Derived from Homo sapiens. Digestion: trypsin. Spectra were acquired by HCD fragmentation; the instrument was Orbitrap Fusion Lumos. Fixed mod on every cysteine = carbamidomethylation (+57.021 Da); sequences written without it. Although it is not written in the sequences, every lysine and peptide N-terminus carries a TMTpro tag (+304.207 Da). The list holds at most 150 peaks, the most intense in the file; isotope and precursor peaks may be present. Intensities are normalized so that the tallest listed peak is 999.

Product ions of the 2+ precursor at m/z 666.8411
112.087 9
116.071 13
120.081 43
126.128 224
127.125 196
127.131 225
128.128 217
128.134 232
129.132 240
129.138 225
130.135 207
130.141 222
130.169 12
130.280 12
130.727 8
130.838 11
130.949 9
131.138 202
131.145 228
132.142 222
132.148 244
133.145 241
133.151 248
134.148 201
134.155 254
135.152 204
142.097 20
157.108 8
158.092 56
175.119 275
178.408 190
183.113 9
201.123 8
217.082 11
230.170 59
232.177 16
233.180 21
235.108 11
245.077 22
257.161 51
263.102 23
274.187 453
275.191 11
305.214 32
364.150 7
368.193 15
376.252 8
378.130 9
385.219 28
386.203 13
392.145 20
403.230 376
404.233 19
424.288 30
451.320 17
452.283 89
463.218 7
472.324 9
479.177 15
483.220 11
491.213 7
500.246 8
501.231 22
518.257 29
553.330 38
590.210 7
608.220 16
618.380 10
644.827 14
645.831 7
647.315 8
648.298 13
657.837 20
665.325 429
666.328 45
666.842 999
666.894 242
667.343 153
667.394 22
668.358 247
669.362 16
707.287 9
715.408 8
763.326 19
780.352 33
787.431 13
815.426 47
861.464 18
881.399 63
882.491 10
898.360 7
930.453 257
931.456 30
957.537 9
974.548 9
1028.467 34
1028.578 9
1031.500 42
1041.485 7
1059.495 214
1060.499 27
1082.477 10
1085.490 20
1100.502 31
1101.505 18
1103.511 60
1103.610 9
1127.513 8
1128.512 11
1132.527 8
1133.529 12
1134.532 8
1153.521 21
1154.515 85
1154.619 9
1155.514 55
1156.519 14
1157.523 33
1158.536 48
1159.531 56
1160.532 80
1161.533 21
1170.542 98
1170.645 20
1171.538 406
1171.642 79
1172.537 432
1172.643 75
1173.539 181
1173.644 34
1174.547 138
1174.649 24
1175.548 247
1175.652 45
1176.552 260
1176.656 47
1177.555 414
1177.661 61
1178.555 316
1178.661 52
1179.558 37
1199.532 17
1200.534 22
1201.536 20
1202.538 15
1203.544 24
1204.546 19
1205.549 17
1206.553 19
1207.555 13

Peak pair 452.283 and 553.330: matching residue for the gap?
With a residue mass of 101.048, threonine (T) matches the gap of 101.047.

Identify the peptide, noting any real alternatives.
FTDFDEVR 99%

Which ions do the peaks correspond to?
112.087 Imm-R-NH3, 120.081 Imm-F, 126.128 tag reporter, 127.125 tag reporter, 127.131 tag reporter, 128.128 tag reporter, 128.134 tag reporter, 129.132 tag reporter, 129.138 tag reporter, 130.135 tag reporter, 130.141 tag reporter, 131.138 tag reporter, 131.145 tag reporter, 132.142 tag reporter, 132.148 tag reporter, 133.145 tag reporter, 133.151 tag reporter, 134.148 tag reporter, 134.155 tag reporter, 135.152 tag reporter, 157.108 y1-H2O, 158.092 y1-NH3, 175.119 y1, 257.161 y2-NH3, 274.187 y2, 275.191 y2 isotope, 305.214 intact tag, 364.150 internal-TDF, 378.130 internal-DFD, 385.219 y3-H2O, 386.203 y3-NH3, 392.145 internal-FDE, 403.230 y3, 404.233 y3 isotope, 424.288 a1, 452.283 b1, 479.177 internal-TDFD, 491.213 internal-FDEV, 500.246 y4-H2O, 501.231 y4-NH3, 518.257 y4, 553.330 b2, 647.315 y5-H2O, 648.298 y5-NH3, 657.837 prec-H2O++, 666.842 prec++, 667.343 prec++ isotope, 763.326 y6-NH3, 780.352 y6, 787.431 a4, 815.426 b4, 881.399 y7, 930.453 b5, 931.456 b5 isotope, 1031.500 a6, 1041.485 b6-H2O, 1059.495 b6, 1060.499 b6 isotope